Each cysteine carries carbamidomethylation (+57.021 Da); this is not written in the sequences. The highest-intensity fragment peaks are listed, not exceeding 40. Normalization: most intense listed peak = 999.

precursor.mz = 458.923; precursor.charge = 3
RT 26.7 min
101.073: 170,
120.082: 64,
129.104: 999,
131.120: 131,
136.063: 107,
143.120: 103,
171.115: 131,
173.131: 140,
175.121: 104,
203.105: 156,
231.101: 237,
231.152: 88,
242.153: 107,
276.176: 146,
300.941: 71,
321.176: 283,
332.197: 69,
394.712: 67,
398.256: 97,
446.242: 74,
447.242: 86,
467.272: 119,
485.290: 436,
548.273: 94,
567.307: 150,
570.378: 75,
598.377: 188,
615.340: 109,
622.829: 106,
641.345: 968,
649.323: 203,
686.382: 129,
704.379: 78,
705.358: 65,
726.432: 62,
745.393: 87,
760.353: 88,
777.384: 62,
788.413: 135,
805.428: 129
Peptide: RLQSLQTSEANK - 99%
Mods: none
Monoisotopic mass: 1373.7263 Da
Intensity explained: 38%
Protein match: 3D domain-containing protein (RAK27_02780, A0AAW9JVB1)
Position in protein: 102-113
Taxon: Carnobacterium maltaromaticum
Neutral mass: 1373.747 Da
Annotated peaks:
101.073 imm(Q)
129.104 y1-H2O+
332.197 y3+
398.256 b3+
485.290 b4+
548.273 y5+
570.378 a5+
598.377 b5+
649.323 y6+
726.432 b6+
760.353 y7-NH3+
777.384 y7+

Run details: Sample details: material: bacterial cells; medium: meat simulation medium; time: exponential growth phase. The enzyme used for digestion was trypsin. MS/MS on Q Exactive HF-X, fragmentation by HCD.